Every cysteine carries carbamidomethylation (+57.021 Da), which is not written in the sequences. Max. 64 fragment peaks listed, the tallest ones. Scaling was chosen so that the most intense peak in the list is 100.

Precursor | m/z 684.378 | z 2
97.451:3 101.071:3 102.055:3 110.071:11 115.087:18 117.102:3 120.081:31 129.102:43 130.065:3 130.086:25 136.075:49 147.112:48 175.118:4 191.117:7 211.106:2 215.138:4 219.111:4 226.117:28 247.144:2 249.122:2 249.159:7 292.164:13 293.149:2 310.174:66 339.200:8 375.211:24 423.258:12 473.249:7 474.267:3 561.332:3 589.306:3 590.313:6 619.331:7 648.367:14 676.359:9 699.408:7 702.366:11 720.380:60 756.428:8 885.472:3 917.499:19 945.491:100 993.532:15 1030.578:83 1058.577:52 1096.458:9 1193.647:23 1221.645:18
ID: AFRPFTPQIYK (confident)
Mods: none
Molecular formula: C67H98N16O15
Intensity explained: 87%
Measured neutral mass: 1366.741 Da
Residues the ladder does not order: A1-F2, P4-F5, P7-Q8
Labelled peaks:
97.451 3 ?
101.071 3 imm Q
102.055 3 ?
110.071 11 ?
115.087 18 ?
117.102 3 ?
120.081 31 imm F
129.102 43 y1-H2O
130.065 3 ?
130.086 25 y1-NH3
136.075 49 imm Y
147.112 48 y1
175.118 4 ?
191.117 7 a2
211.106 2 ?
215.138 4 ?
219.111 4 b2
226.117 28 int. PQ
247.144 2 ?
249.122 2 int. FT
249.159 7 ?
292.164 13 y2-H2O
293.149 2 y2-NH3
310.174 66 y2
339.200 8 int. PQI
375.211 24 b3
423.258 12 y3
473.249 7 b8(2+)
474.267 3 ?
561.332 3 ?
589.306 3 ?
590.313 6 ?
619.331 7 b5
648.367 14 y5
676.359 9 ?
699.408 7 ?
702.366 11 b6-H2O
720.380 60 b6
756.428 8 ?
885.472 3 ?
917.499 19 a8
945.491 100 b8
993.532 15 y8
1030.578 83 a9
1058.577 52 b9
1096.458 9 ?
1193.647 23 a10
1221.645 18 b10

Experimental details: Digestion was done with trypsin. Data acquired on Q Exactive Plus.